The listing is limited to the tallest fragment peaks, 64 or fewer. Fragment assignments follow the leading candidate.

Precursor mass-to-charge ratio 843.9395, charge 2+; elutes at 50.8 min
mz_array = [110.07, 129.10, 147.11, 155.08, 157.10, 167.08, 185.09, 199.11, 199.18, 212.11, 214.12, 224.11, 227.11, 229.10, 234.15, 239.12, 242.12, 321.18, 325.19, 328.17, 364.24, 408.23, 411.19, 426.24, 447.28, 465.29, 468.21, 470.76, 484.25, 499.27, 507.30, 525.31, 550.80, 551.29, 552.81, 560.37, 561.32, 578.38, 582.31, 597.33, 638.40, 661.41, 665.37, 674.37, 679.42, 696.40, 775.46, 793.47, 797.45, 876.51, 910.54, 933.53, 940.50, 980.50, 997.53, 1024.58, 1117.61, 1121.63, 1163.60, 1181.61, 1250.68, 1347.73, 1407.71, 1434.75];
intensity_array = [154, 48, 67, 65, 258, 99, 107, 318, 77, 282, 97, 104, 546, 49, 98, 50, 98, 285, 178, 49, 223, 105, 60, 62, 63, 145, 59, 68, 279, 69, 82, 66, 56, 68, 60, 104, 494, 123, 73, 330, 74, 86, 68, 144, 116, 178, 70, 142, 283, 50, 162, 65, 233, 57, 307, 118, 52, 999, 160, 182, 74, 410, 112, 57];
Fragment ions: {"y1-18": 129.10, "y1": 147.11, "b2": 229.10, "b3": 328.17, "b9-18": 980.50}
Candidate peptides:
1) NNVAMLNQLADENIK (possible, 60%)
2) something else (possible, 40%)
Precursor neutral mass: 1685.864 Da

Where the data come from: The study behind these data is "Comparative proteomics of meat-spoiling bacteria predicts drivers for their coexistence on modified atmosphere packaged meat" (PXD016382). Sample details: material: bacterial cells; medium: meat simulation medium; time: exponential growth phase. Digestion of the proteins employed trypsin. Mass spectrometer Q Exactive HF-X, fragmentation HCD.